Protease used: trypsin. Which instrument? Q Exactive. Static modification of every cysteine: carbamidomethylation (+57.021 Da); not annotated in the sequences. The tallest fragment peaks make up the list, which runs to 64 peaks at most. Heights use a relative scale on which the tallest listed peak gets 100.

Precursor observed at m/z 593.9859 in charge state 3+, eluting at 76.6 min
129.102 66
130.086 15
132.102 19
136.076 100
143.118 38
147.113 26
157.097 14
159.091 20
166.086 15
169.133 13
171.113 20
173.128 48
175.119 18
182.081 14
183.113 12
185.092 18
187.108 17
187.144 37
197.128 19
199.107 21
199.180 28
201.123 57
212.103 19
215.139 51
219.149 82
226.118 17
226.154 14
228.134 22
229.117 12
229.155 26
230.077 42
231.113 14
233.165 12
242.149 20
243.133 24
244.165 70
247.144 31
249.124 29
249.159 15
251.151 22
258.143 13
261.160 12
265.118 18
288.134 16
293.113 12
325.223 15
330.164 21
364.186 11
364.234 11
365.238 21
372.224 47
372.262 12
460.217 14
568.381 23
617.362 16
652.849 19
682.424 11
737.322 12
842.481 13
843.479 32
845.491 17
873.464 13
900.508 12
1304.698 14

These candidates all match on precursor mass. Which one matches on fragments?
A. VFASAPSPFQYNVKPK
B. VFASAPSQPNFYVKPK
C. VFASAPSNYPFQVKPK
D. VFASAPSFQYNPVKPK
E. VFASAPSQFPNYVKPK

The peptide is VFASAPSFQYNPVKPK (D). Matched b and y ions stand at 6 for A, 6 for B, 6 for C, 9 for D and 7 for E.

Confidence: secure
Assignments:
mz,ion
136.08,imm(Y)
219.15,a2
244.17,y2
129.10,y1-H2O
247.14,b2
147.11,y1
568.38,y5
652.85,y11++
845.49,y7
325.22,internal PVK
130.09,y1-NH3
460.22,internal PSFQ
1304.70,y11
226.15,y2-H2O
372.26,y3
737.32,internal PSFQYN
682.42,y6